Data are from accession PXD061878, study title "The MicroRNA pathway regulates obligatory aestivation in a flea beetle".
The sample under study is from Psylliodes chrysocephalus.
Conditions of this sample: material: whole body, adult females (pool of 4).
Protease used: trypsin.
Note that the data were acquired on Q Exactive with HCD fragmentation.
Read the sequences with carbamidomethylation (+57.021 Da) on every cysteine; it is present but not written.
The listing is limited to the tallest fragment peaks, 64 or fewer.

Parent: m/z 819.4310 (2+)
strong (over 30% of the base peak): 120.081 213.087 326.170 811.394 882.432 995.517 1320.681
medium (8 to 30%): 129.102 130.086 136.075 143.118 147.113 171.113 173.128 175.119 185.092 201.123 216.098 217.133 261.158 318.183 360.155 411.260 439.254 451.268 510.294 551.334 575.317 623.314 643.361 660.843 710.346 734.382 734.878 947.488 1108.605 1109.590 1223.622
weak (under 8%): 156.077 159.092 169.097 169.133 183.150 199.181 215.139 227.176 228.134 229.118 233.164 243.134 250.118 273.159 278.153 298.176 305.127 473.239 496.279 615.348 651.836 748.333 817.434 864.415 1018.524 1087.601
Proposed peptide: GIFPDLLATSGDYLR
Estimated probability: 0.99
Competing matches: n/a
PTMs: none | Precursor error: +0.8 ppm | Backbone bonds with an ion: 11 of 14 | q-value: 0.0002 | Observed mass: 1636.847 Da
Peak identities:
* 120.081 = imm(F)
* 136.075 = imm(Y)
* 143.118 = a2
* 171.113 = b2
* 175.119 = y1
* 185.092 = internal PD-CO
* 199.181 = internal LL-CO
* 201.123 = internal DL-CO
* 213.087 = internal PD
* 227.176 = internal LL
* 229.118 = internal DL
* 233.164 = internal IF-CO
* 261.158 = internal IF
* 318.183 = b3
* 326.170 = internal PDL
* 360.155 = internal FPD
* 439.254 = internal PDLL
* 451.268 = y3
* 473.239 = internal IFPD
* 510.294 = internal PDLLA
* 623.314 = y5
* 651.836 = y12-H2O++
* 660.843 = y12++
* 710.346 = y6
* 734.382 = y13++
* 734.878 = y13++ 13C
* 811.394 = y7
* 864.415 = y8-H2O
* 882.432 = y8
* 995.517 = y9
* 1108.605 = y10
* 1223.622 = y11
* 1320.681 = y12